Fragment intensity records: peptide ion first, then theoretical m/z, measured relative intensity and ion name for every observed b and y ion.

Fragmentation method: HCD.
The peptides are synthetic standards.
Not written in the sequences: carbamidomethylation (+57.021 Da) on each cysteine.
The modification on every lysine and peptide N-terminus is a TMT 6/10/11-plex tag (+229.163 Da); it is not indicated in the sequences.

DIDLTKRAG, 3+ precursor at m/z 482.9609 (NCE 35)
147.076 : 2 <y2>
303.178 : 1 <y3>
330.721 : 1 <y4++>
345.197 : 13 <b1>
381.245 : 2 <y5++>
437.787 : 100 <y6++>
458.281 : 7 <b2>
495.301 : 3 <y7++>
551.843 : 22 <y8++>
572.853 : 7 <b6++>
573.308 : 65 <b3>
686.392 : 5 <b4>
787.440 : 1 <b5>

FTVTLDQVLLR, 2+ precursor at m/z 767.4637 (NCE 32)
175.119 : 36 <y1>
377.239 : 36 <b1>
478.286 : 29 <b2>
577.355 : 29 <b3>
628.414 : 100 <y5>
678.402 : 21 <b4>
743.441 : 7 <y6>
791.486 : 14 <b5>
856.525 : 7 <y7>
906.513 : 79 <b6>
957.573 : 21 <y8>
1034.572 : 21 <b7>
1056.641 : 14 <y9>
1133.640 : 21 <b8>
1157.689 : 36 <y10>
1246.724 : 14 <b9>
1359.808 : 7 <b10>

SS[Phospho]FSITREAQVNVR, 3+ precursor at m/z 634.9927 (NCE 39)
175.119 : 100 <y1>
274.187 : 7 <y2>
317.202 : 13 <b1>
388.230 : 9 <y3>
484.201 : 3 <b2>
486.273 : 5 <y8++>
487.299 : 16 <y4>
536.797 : 7 <y9++>
615.357 : 14 <y5>
636.855 : 9 <y11++>
644.810 : 3 <b9++>
686.394 : 24 <y6>
710.389 : 14 <y12++>
815.437 : 24 <y7>

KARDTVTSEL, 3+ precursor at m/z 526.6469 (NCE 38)
132.102 : 100 <y1>
261.145 : 5 <y2>
294.218 : 4 <b1++>
329.736 : 1 <b2++>
348.177 : 4 <y3>
407.787 : 8 <b3++>
449.224 : 1 <y4>
465.300 : 35 <b4++>
515.824 : 23 <b5++>
565.358 : 24 <b6++>
587.428 : 2 <b1>
615.882 : 37 <b7++>
659.398 : 46 <b8++>
723.919 : 37 <b9++>
1030.641 : 1 <b5>

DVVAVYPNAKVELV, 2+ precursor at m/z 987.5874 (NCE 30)
231.170 : 6 <y2>
345.197 : 70 <b1>
444.266 : 64 <b2>
543.334 : 74 <b3>
614.371 : 96 <b4>
713.440 : 100 <b5>
758.450 : 38 <b10++>
807.985 : 27 <b11++>
816.539 : 13 <y5>
872.506 : 47 <b12++>
876.503 : 59 <b6>
887.576 : 5 <y6>
929.048 : 32 <b13++>
973.556 : 5 <b7>
1001.619 : 6 <y7>
1098.672 : 67 <y8>
1261.735 : 35 <y9>
1360.804 : 11 <y10>
1431.841 : 17 <y11>
1530.909 : 7 <y12>
1629.978 : 3 <y13>